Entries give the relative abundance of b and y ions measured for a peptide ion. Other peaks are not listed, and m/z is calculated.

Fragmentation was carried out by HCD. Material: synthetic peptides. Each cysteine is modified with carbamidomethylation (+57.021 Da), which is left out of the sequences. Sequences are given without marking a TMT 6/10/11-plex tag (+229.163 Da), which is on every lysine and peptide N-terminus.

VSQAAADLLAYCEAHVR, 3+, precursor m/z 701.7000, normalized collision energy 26
175.119/11 [y1+]; 274.187/12 [y2+]; 329.239/3 [b1+]; 386.182/9 [y6++]; 411.246/14 [y3+]
416.271/1 [b2+]; 467.714/27 [y7++]; 482.283/14 [y4+]; 503.232/24 [y8++]; 544.329/7 [b3+]
559.774/16 [y9++]; 611.326/18 [y5+]; 615.366/24 [b4+]; 616.316/5 [y10++]; 686.403/20 [b5+]
709.348/3 [y12++]; 757.441/11 [b6+]; 771.357/50 [y6+]; 872.468/100 [b7+]; 915.456/9 [b15++]
934.420/75 [y7+]; 964.991/7 [b16++]; 985.552/50 [b8+]; 1005.457/95 [y8+]; 1098.636/14 [b9+]
1118.541/30 [y9+]; 1169.673/15 [b10+]; 1231.625/4 [y10+]; 1332.736/3 [b11+]; 1346.652/3 [y11+]
1417.689/2 [y12+]; 1692.846/1 [b14+]

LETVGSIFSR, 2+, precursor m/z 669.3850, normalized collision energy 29
175.119/56 [y1+]; 262.151/8 [y2+]; 343.254/86 [b1+]; 472.297/54 [b2+]; 573.345/15 [b3+]
666.357/39 [y6+]; 672.413/39 [b4+]; 729.434/9 [b5+]; 765.425/26 [y7+]; 816.466/50 [b6+]
866.473/63 [y8+]; 929.551/58 [b7+]; 995.516/100 [y9+]; 1076.619/43 [b8+]; 1163.651/42 [b9+]

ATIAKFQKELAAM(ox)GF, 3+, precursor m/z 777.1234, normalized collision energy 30
166.086/31 [y1+]; 223.108/31 [y2+]; 301.207/81 [b1+]; 370.143/87 [y3+]; 402.255/37 [b2+]
441.180/31 [y4+]; 472.321/87 [b5++]; 512.217/19 [y5+]; 515.339/37 [b3+]; 545.855/56 [b6++]
586.376/25 [b4+]; 609.884/69 [b7++]; 625.301/12 [y6+]; 788.513/44 [b8++]; 853.034/69 [b9++]
872.497/6 [y11++]; 908.016/19 [y12++]; 909.576/62 [b10++]; 945.095/100 [b11++]; 964.558/12 [y13++]
980.614/75 [b12++]; 1015.081/31 [y14++]; 1054.131/69 [b13++]; 1111.602/6 [y8+]

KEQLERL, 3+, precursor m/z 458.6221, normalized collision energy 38
132.102/9 [y1+]; 288.203/27 [y2+]; 294.218/14 [b1++]; 358.739/41 [b2++]; 417.246/14 [y3+]
422.768/100 [b3++]; 479.310/50 [b4++]; 530.330/23 [y4+]; 543.832/86 [b5++]; 658.388/14 [y5+]
787.431/14 [y6+]

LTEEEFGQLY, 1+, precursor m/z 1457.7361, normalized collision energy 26
343.254/6 [b1+]; 444.302/5 [b2+]; 573.345/12 [b3+]; 702.387/21 [b4+]; 831.430/49 [b5+]
978.498/50 [b6+]; 1035.520/29 [b7+]; 1115.489/2 [y9+]; 1163.578/100 [b8+]; 1276.662/95 [b9+]

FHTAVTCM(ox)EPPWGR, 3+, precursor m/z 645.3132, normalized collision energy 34
175.119/54 [y1+]; 232.140/14 [y2+]; 257.652/11 [b2++]; 258.140/6 [y4++]; 306.666/22 [y5++]
308.176/39 [b3++]; 343.695/43 [b4++]; 377.239/8 [b1+]; 393.229/16 [b5++]; 443.753/12 [b6++]
514.298/20 [b2+]; 515.273/27 [y4+]; 523.768/10 [b7++]; 524.721/3 [y8++]; 612.325/100 [y5+]
615.345/14 [b3+]; 661.807/3 [b9++]; 686.382/30 [b4+]; 741.368/14 [y6+]; 785.451/19 [b5+]
886.498/8 [b6+]; 1048.434/3 [y8+]; 1149.482/4 [y9+]

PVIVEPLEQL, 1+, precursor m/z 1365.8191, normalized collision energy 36
260.160/2 [y2+]; 327.223/1 [b1+]; 426.291/30 [b2+]; 539.375/57 [b3+]; 599.340/10 [y5+]
638.444/52 [b4+]; 767.486/100 [b5+]; 864.539/7 [b6+]; 977.623/10 [b7+]; 1106.666/14 [b8+]
1234.724/7 [b9+]

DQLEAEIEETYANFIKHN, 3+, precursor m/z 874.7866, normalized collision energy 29
270.120/36 [y2+]; 345.197/18 [b1+]; 370.734/18 [y4++]; 444.269/18 [y5++]; 501.290/36 [y6++]
536.809/36 [y7++]; 586.340/9 [b3+]; 618.340/27 [y8++]; 627.378/64 [y3+]; 668.864/18 [y9++]
715.382/45 [b4+]; 740.462/45 [y4+]; 786.419/27 [b5+]; 797.907/9 [y11++]; 854.449/18 [y12++]
887.530/27 [y5+]; 915.462/100 [b6+]; 1001.573/45 [y6+]; 1028.546/64 [b7+]; 1072.610/55 [y7+]
1157.589/45 [b8+]; 1177.120/45 [b16++]; 1235.673/18 [y8+]; 1286.631/27 [b9+]; 1387.679/18 [b10+]

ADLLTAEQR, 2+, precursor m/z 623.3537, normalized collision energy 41
175.119/56 [y1+]; 301.207/17 [b1+]; 303.178/79 [y2+]; 416.234/100 [b2+]; 432.220/4 [y3+]
503.257/8 [y4+]; 529.318/69 [b3+]; 604.305/11 [y5+]; 642.402/49 [b4+]; 717.389/9 [y6+]
743.450/30 [b5+]; 814.487/16 [b6+]; 830.473/43 [y7+]; 943.530/11 [b7+]; 945.500/10 [y8+]